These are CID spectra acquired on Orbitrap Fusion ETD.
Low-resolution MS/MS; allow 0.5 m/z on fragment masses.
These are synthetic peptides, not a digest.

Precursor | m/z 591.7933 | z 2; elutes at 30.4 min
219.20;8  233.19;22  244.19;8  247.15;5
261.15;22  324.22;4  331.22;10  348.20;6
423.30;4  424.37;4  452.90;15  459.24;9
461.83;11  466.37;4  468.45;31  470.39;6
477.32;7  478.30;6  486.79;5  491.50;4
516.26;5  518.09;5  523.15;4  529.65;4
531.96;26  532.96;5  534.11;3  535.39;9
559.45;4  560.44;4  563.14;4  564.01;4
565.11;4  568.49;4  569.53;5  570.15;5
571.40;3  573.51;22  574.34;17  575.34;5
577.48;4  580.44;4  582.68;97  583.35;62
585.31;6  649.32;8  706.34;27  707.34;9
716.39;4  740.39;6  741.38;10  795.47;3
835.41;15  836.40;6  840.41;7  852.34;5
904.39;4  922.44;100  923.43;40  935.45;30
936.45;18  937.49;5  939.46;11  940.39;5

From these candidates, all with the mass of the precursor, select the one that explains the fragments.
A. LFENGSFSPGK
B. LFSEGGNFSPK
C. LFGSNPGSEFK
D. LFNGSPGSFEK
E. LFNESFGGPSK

B: LFSEGGNFSPK.

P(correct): 99%
Peak assignments: 233.19 a2, 244.19 y2, 261.15 b2, 331.22 y3, 348.20 b3, 452.90 y9-H2O 2+, 459.24 b4-H2O, 461.83 y9 2+, 477.32 b4, 478.30 y4, 516.26 b5-H2O, 535.39 y10 2+, 582.68 parent-H2O 2+, 649.32 y6, 706.34 y7, 707.34 y7 isotope, 835.41 y8, 836.40 y8 isotope, 852.34 b8, 904.39 y9-H2O, 922.44 y9, 923.43 y9 isotope, 939.46 b9, 940.39 b9 isotope